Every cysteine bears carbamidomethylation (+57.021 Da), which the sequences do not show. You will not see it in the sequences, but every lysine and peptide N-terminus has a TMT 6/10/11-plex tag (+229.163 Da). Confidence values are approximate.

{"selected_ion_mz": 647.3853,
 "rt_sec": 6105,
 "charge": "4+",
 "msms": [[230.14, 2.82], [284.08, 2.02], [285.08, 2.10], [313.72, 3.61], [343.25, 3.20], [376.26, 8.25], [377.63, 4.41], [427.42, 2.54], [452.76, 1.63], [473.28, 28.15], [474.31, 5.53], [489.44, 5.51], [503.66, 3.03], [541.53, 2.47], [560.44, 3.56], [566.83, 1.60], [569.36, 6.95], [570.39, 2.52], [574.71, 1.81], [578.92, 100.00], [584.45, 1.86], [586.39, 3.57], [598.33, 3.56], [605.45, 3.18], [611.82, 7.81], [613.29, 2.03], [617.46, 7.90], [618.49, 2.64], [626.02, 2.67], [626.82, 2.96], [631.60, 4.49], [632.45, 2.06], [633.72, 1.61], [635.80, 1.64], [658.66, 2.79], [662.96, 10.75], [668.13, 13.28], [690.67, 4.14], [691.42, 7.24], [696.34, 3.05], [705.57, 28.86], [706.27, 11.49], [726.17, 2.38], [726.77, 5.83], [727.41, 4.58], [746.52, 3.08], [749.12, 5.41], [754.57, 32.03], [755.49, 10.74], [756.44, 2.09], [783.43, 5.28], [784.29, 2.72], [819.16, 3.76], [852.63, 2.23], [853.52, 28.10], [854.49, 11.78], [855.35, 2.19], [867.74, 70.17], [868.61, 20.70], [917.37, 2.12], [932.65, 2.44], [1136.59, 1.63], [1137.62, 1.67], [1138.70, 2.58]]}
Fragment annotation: y1 at 376.26; y2 at 473.28; y3 at 586.39; y5 at 852.63; y6^2 at 605.45; y9^2 at 726.17; y10^2 at 754.57; y11^2 at 819.16; y12^2 at 867.74; y12^3 at 578.92; b1 at 343.25; b6 at 853.52; b9 at 1136.59; b16^3 or y4-H2O at 705.57; y2+i at 474.31; b6+i at 854.49
Candidate: LPEGQVPEGAGLKEHLPK
P(correct): 99%
PTMs: only the fixed ones
Theoretical neutral mass: 2585.5150 Da
Error: -1.1 ppm
Backbone bonds with an ion: 10 of 17
From protein: Protein AHNAK2 (AHNAK2, Q8IVF2)
Species: Homo sapiens
Measured neutral mass: 2585.512 Da

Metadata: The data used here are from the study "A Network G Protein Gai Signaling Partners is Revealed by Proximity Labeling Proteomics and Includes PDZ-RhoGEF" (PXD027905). organism=Homo sapiens. The enzyme used for digestion was trypsin. Fragment spectra were generated by CID and measured on Orbitrap Fusion. Expect fragment mass errors of up to 0.5 m/z.